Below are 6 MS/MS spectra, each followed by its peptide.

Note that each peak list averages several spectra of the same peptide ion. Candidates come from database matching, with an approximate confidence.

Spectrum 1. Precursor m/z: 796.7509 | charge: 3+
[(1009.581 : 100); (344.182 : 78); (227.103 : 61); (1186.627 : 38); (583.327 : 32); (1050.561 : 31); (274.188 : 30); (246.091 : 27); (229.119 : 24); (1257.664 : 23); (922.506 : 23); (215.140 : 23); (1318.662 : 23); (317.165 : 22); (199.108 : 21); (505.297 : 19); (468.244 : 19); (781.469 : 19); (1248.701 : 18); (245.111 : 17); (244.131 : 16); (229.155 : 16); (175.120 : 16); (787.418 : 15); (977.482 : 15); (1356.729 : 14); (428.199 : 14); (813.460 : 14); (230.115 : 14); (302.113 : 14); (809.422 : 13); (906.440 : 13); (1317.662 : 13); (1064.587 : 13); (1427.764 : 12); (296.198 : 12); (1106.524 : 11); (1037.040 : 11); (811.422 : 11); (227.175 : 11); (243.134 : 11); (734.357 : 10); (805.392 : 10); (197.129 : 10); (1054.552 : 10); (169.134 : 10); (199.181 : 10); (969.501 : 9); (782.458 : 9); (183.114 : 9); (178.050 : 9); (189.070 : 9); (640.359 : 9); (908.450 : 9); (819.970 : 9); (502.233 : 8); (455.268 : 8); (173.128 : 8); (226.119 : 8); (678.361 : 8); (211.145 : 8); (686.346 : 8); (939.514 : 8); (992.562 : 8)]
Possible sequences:
  MGGVSLWDLAVAY(ox)PVTSHLTVR | 90%
Assignments:
[(1009.581 : 100) <y9>; (344.182 : 78) <?>; (227.103 : 61) <?>; (1186.627 : 38) <?>; (583.327 : 32) <?>; (1050.561 : 31) <?>; (274.188 : 30) <y2>; (246.091 : 27) <b3>; (229.119 : 24) <?>; (1257.664 : 23) <?>; (922.506 : 23) <?>; (215.140 : 23) <?>; (1318.662 : 23) <?>; (317.165 : 22) <?>; (199.108 : 21) <?>; (505.297 : 19) <y9++>; (468.244 : 19) <?>; (781.469 : 19) <?>; (1248.701 : 18) <?>; (245.111 : 17) <?>; (244.131 : 16) <int(GVS)>; (229.155 : 16) <?>; (175.120 : 16) <y1>; (787.418 : 15) <?>; (977.482 : 15) <?>; (1356.729 : 14) <?>; (428.199 : 14) <?>; (813.460 : 14) <y7>; (230.115 : 14) <?>; (302.113 : 14) <?>; (809.422 : 13) <?>; (906.440 : 13) <?>; (1317.662 : 13) <?>; (1064.587 : 13) <?>; (1427.764 : 12) <?>; (296.198 : 12) <?>; (1106.524 : 11) <?>; (1037.040 : 11) <?>; (811.422 : 11) <?>; (227.175 : 11) <?>; (243.134 : 11) <?>; (734.357 : 10) <?>; (805.392 : 10) <?>; (197.129 : 10) <?>; (1054.552 : 10) <?>; (169.134 : 10) <?>; (199.181 : 10) <?>; (969.501 : 9) <?>; (782.458 : 9) <?>; (183.114 : 9) <?>; (178.050 : 9) <?>; (189.070 : 9) <b2>; (640.359 : 9) <?>; (908.450 : 9) <?>; (819.970 : 9) <?>; (502.233 : 8) <int(SLWD)>; (455.268 : 8) <?>; (173.128 : 8) <?>; (226.119 : 8) <int(GVS-H2O)>; (678.361 : 8) <?>; (211.145 : 8) <?>; (686.346 : 8) <?>; (939.514 : 8) <?>; (992.562 : 8) <y9-NH3>]

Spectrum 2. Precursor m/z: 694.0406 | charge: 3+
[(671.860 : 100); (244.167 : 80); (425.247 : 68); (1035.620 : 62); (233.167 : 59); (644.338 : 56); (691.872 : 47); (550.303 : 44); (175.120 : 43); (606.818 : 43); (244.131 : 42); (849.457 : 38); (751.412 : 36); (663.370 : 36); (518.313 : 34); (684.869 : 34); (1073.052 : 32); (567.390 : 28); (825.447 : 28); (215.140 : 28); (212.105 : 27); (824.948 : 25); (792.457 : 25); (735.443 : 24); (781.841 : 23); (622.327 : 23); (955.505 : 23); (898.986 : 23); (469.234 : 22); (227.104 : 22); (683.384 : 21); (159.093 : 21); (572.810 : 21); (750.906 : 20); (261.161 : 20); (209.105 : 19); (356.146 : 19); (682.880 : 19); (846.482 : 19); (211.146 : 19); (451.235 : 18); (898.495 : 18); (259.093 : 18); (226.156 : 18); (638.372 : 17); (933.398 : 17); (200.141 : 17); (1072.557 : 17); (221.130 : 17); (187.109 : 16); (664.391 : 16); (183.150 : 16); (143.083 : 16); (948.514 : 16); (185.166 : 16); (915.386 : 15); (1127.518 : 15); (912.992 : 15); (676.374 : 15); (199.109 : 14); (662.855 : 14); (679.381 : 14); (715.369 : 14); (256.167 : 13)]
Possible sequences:
  (carb)-VIEEAKALAEHGIVFGEPK | 90%
Assignments:
[(671.860 : 100) <?>; (244.167 : 80) <y2>; (425.247 : 68) <?>; (1035.620 : 62) <?>; (233.167 : 59) <?>; (644.338 : 56) <?>; (691.872 : 47) <?>; (550.303 : 44) <?>; (175.120 : 43) <?>; (606.818 : 43) <?>; (244.131 : 42) <?>; (849.457 : 38) <?>; (751.412 : 36) <?>; (663.370 : 36) <?>; (518.313 : 34) <?>; (684.869 : 34) <?>; (1073.052 : 32) <?>; (567.390 : 28) <?>; (825.447 : 28) <?>; (215.140 : 28) <?>; (212.105 : 27) <?>; (824.948 : 25) <?>; (792.457 : 25) <?>; (735.443 : 24) <?>; (781.841 : 23) <?>; (622.327 : 23) <?>; (955.505 : 23) <?>; (898.986 : 23) <?>; (469.234 : 22) <?>; (227.104 : 22) <?>; (683.384 : 21) <?>; (159.093 : 21) <?>; (572.810 : 21) <?>; (750.906 : 20) <?>; (261.161 : 20) <?>; (209.105 : 19) <?>; (356.146 : 19) <?>; (682.880 : 19) <?>; (846.482 : 19) <y8>; (211.146 : 19) <?>; (451.235 : 18) <?>; (898.495 : 18) <?>; (259.093 : 18) <?>; (226.156 : 18) <y2-H2O>; (638.372 : 17) <?>; (933.398 : 17) <?>; (200.141 : 17) <?>; (1072.557 : 17) <?>; (221.130 : 17) <?>; (187.109 : 16) <y3++>; (664.391 : 16) <?>; (183.150 : 16) <?>; (143.083 : 16) <b1>; (948.514 : 16) <?>; (185.166 : 16) <?>; (915.386 : 15) <?>; (1127.518 : 15) <?>; (912.992 : 15) <y17++>; (676.374 : 15) <y6>; (199.109 : 14) <?>; (662.855 : 14) <?>; (679.381 : 14) <?>; (715.369 : 14) <?>; (256.167 : 13) <b2>]

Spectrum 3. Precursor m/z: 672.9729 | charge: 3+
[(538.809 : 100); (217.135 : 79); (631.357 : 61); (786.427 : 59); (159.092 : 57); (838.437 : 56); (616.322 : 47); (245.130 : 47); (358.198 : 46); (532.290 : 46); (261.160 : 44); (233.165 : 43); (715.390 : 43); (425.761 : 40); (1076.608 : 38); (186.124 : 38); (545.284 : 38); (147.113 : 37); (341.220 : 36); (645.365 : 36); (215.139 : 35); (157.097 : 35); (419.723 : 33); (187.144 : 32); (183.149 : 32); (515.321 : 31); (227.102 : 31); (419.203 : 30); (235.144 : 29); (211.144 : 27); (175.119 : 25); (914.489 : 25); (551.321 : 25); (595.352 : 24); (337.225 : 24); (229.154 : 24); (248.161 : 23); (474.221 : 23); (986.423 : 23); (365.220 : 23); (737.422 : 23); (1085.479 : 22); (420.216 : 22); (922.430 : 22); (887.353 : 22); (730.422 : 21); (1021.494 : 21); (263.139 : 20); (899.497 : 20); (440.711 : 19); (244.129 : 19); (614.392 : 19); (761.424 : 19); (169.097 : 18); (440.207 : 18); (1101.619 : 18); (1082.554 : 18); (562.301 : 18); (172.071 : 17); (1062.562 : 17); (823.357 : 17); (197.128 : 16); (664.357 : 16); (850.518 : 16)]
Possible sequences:
  RFDIVVSDCCPEDEYVK | 90%
Assignments:
[(538.809 : 100) <?>; (217.135 : 79) <?>; (631.357 : 61) <b5>; (786.427 : 59) <?>; (159.092 : 57) <?>; (838.437 : 56) <?>; (616.322 : 47) <?>; (245.130 : 47) <?>; (358.198 : 46) <?>; (532.290 : 46) <b4>; (261.160 : 44) <?>; (233.165 : 43) <?>; (715.390 : 43) <?>; (425.761 : 40) <?>; (1076.608 : 38) <?>; (186.124 : 38) <?>; (545.284 : 38) <?>; (147.113 : 37) <y1>; (341.220 : 36) <?>; (645.365 : 36) <?>; (215.139 : 35) <?>; (157.097 : 35) <?>; (419.723 : 33) <?>; (187.144 : 32) <?>; (183.149 : 32) <?>; (515.321 : 31) <?>; (227.102 : 31) <?>; (419.203 : 30) <b3>; (235.144 : 29) <?>; (211.144 : 27) <?>; (175.119 : 25) <?>; (914.489 : 25) <b8-H2O>; (551.321 : 25) <?>; (595.352 : 24) <?>; (337.225 : 24) <?>; (229.154 : 24) <y2-NH3>; (248.161 : 23) <?>; (474.221 : 23) <?>; (986.423 : 23) <?>; (365.220 : 23) <?>; (737.422 : 23) <?>; (1085.479 : 22) <?>; (420.216 : 22) <?>; (922.430 : 22) <?>; (887.353 : 22) <?>; (730.422 : 21) <b6>; (1021.494 : 21) <?>; (263.139 : 20) <?>; (899.497 : 20) <?>; (440.711 : 19) <y7++ 13C>; (244.129 : 19) <?>; (614.392 : 19) <?>; (761.424 : 19) <?>; (169.097 : 18) <?>; (440.207 : 18) <y7++>; (1101.619 : 18) <?>; (1082.554 : 18) <?>; (562.301 : 18) <?>; (172.071 : 17) <?>; (1062.562 : 17) <?>; (823.357 : 17) <?>; (197.128 : 16) <?>; (664.357 : 16) <?>; (850.518 : 16) <?>]

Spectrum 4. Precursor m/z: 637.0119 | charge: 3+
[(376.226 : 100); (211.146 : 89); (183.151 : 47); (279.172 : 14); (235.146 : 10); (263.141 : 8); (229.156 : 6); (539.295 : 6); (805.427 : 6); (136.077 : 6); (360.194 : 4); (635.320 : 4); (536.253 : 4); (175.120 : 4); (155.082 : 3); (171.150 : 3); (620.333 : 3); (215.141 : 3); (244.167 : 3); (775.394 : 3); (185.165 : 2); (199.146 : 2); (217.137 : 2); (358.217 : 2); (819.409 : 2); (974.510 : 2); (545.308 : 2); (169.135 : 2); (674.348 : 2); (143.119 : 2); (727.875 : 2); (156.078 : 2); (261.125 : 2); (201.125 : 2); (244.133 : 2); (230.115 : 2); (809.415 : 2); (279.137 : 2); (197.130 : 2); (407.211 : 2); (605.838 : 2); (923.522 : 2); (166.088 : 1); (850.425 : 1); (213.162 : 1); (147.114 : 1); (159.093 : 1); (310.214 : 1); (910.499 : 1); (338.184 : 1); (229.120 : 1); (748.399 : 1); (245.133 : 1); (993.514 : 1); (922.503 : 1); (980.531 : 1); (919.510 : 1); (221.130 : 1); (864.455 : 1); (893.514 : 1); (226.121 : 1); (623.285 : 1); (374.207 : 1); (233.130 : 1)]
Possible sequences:
  VKTSVNGFSALGLVEMTR | 90%
Assignments:
[(376.226 : 100) <?>; (211.146 : 89) <b2-NH3>; (183.151 : 47) <?>; (279.172 : 14) <?>; (235.146 : 10) <?>; (263.141 : 8) <?>; (229.156 : 6) <?>; (539.295 : 6) <?>; (805.427 : 6) <y7>; (136.077 : 6) <?>; (360.194 : 4) <?>; (635.320 : 4) <y5>; (536.253 : 4) <y4>; (175.120 : 4) <y1>; (155.082 : 3) <?>; (171.150 : 3) <?>; (620.333 : 3) <?>; (215.141 : 3) <?>; (244.167 : 3) <?>; (775.394 : 3) <?>; (185.165 : 2) <?>; (199.146 : 2) <?>; (217.137 : 2) <?>; (358.217 : 2) <?>; (819.409 : 2) <?>; (974.510 : 2) <b10-NH3>; (545.308 : 2) <?>; (169.135 : 2) <?>; (674.348 : 2) <?>; (143.119 : 2) <?>; (727.875 : 2) <?>; (156.078 : 2) <?>; (261.125 : 2) <?>; (201.125 : 2) <?>; (244.133 : 2) <?>; (230.115 : 2) <?>; (809.415 : 2) <?>; (279.137 : 2) <?>; (197.130 : 2) <?>; (407.211 : 2) <y3>; (605.838 : 2) <?>; (923.522 : 2) <?>; (166.088 : 1) <?>; (850.425 : 1) <?>; (213.162 : 1) <?>; (147.114 : 1) <?>; (159.093 : 1) <?>; (310.214 : 1) <?>; (910.499 : 1) <?>; (338.184 : 1) <?>; (229.120 : 1) <?>; (748.399 : 1) <y6>; (245.133 : 1) <?>; (993.514 : 1) <?>; (922.503 : 1) <?>; (980.531 : 1) <?>; (919.510 : 1) <?>; (221.130 : 1) <?>; (864.455 : 1) <?>; (893.514 : 1) <?>; (226.121 : 1) <?>; (623.285 : 1) <?>; (374.207 : 1) <?>; (233.130 : 1) <?>]

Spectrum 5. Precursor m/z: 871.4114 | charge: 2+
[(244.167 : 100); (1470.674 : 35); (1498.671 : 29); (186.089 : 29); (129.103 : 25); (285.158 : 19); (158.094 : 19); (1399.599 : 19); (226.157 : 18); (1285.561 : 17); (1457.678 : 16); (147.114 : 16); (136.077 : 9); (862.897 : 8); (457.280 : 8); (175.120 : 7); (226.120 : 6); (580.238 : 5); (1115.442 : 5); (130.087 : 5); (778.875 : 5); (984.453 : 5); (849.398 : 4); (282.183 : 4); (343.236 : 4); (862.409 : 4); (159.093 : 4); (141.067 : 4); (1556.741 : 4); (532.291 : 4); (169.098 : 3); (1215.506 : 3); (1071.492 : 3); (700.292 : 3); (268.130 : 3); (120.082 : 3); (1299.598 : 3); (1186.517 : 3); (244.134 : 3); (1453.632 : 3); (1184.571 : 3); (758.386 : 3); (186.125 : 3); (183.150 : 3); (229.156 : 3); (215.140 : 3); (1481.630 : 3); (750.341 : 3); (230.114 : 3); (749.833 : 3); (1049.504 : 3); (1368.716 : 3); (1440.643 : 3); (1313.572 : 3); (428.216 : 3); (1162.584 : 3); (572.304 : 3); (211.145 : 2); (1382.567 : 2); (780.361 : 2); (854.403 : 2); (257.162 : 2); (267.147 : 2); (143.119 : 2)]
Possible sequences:
  NAVGTDLYQWDNVPK + a sodium ion in place of a proton (+21.982 Da) (site open) | 99%
Assignments:
[(244.167 : 100) <y2>; (1470.674 : 35) <a13>; (1498.671 : 29) <b13>; (186.089 : 29) <b2>; (129.103 : 25) <y1-H2O>; (285.158 : 19) <b3>; (158.094 : 19) <a2>; (1399.599 : 19) <b12>; (226.157 : 18) <y2-H2O>; (1285.561 : 17) <b11>; (1457.678 : 16) <y12>; (147.114 : 16) <y1>; (136.077 : 9) <imm(Y)>; (862.897 : 8) <p-NH3++>; (457.280 : 8) <y4>; (175.120 : 7) <?>; (226.120 : 6) <?>; (580.238 : 5) <b6>; (1115.442 : 5) <?>; (130.087 : 5) <y1-NH3>; (778.875 : 5) <y13++>; (984.453 : 5) <b9>; (849.398 : 4) <?>; (282.183 : 4) <?>; (343.236 : 4) <y3>; (862.409 : 4) <p-H2O++>; (159.093 : 4) <imm(W)>; (141.067 : 4) <?>; (1556.741 : 4) <y13>; (532.291 : 4) <?>; (169.098 : 3) <?>; (1215.506 : 3) <?>; (1071.492 : 3) <?>; (700.292 : 3) <?>; (268.130 : 3) <b3-NH3>; (120.082 : 3) <?>; (1299.598 : 3) <y10>; (1186.517 : 3) <?>; (244.134 : 3) <?>; (1453.632 : 3) <?>; (1184.571 : 3) <?>; (758.386 : 3) <y6>; (186.125 : 3) <?>; (183.150 : 3) <?>; (229.156 : 3) <?>; (215.140 : 3) <?>; (1481.630 : 3) <b13-NH3>; (750.341 : 3) <?>; (230.114 : 3) <?>; (749.833 : 3) <?>; (1049.504 : 3) <y8>; (1368.716 : 3) <?>; (1440.643 : 3) <y12-NH3>; (1313.572 : 3) <?>; (428.216 : 3) <?>; (1162.584 : 3) <y9>; (572.304 : 3) <y5>; (211.145 : 2) <?>; (1382.567 : 2) <b12-NH3>; (780.361 : 2) <?>; (854.403 : 2) <?>; (257.162 : 2) <a3>; (267.147 : 2) <b3-H2O>; (143.119 : 2) <?>]

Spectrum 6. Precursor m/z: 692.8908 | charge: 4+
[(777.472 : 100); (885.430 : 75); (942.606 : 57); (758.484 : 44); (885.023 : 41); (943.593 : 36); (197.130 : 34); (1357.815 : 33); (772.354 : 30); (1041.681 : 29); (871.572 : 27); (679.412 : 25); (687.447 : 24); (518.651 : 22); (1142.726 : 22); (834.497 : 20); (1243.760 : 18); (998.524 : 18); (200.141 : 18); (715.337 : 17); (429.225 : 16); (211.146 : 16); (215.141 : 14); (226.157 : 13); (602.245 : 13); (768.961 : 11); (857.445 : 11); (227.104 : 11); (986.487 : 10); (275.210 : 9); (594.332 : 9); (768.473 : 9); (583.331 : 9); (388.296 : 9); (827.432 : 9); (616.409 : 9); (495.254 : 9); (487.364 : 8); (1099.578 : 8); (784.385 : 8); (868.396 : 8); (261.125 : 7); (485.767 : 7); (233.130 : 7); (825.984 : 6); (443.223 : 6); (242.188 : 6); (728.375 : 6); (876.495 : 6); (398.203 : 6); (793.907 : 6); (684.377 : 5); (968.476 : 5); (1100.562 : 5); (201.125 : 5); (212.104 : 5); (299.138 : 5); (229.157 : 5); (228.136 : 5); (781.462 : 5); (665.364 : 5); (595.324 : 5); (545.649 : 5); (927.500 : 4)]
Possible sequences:
  TCPKACIGIITNPVNTTVAIAAEVLKK | 99%
Assignments:
[(777.472 : 100) <y15++>; (885.430 : 75) <?>; (942.606 : 57) <y9>; (758.484 : 44) <y7>; (885.023 : 41) <y17++>; (943.593 : 36) <?>; (197.130 : 34) <int(PV)>; (1357.815 : 33) <y13>; (772.354 : 30) <?>; (1041.681 : 29) <y10>; (871.572 : 27) <y8>; (679.412 : 25) <y13++>; (687.447 : 24) <y6>; (518.651 : 22) <y15+++>; (1142.726 : 22) <y11>; (834.497 : 20) <y16++>; (1243.760 : 18) <?>; (998.524 : 18) <?>; (200.141 : 18) <int(KA)>; (715.337 : 17) <?>; (429.225 : 16) <?>; (211.146 : 16) <?>; (215.141 : 14) <int(IT)>; (226.157 : 13) <int(PK)>; (602.245 : 13) <?>; (768.961 : 11) <y15-NH3++>; (857.445 : 11) <?>; (227.104 : 11) <?>; (986.487 : 10) <?>; (275.210 : 9) <y2>; (594.332 : 9) <?>; (768.473 : 9) <y15-H2O++>; (583.331 : 9) <?>; (388.296 : 9) <y3>; (827.432 : 9) <?>; (616.409 : 9) <y5>; (495.254 : 9) <?>; (487.364 : 8) <y4>; (1099.578 : 8) <?>; (784.385 : 8) <?>; (868.396 : 8) <?>; (261.125 : 7) <?>; (485.767 : 7) <?>; (233.130 : 7) <?>; (825.984 : 6) <y16-NH3++>; (443.223 : 6) <?>; (242.188 : 6) <int(LK)>; (728.375 : 6) <?>; (876.495 : 6) <?>; (398.203 : 6) <?>; (793.907 : 6) <?>; (684.377 : 5) <?>; (968.476 : 5) <?>; (1100.562 : 5) <?>; (201.125 : 5) <int(TV)>; (212.104 : 5) <int(NP)>; (299.138 : 5) <?>; (229.157 : 5) <?>; (228.136 : 5) <?>; (781.462 : 5) <?>; (665.364 : 5) <?>; (595.324 : 5) <?>; (545.649 : 5) <?>; (927.500 : 4) <?>]

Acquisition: Source organism: Escherichia coli. Fragmentation was carried out by HCD.